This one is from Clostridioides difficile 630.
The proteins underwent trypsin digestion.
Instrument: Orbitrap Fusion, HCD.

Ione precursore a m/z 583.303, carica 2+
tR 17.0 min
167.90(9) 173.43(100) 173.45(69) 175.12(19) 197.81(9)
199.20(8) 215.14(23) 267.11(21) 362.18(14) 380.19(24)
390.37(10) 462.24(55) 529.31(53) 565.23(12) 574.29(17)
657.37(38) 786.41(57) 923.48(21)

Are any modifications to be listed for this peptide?
Nope.

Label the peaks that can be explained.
{"175.12": "y1 +R", "529.31": "y5", "657.37": "y6 +Q", "786.41": "y7 +E", "923.48": "y8 +H", "462.24": "y8++", "380.19": "b3 +EIH", "362.18": "b3-H2O", "215.14": "a2", "574.29": "prec-H2O++", "267.11": "int HE"}

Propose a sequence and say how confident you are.
EIHEQPTGVR [99%]

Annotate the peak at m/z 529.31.
Peak m/z 529.31 -> y5: the last 5 residues (PTGVR), charge 1+.

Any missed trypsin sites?
None were missed.

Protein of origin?
Glutamine--fructose-6-phosphate aminotransferase [isomerizing] (glmS, Q18CK9), residues 257 to 266.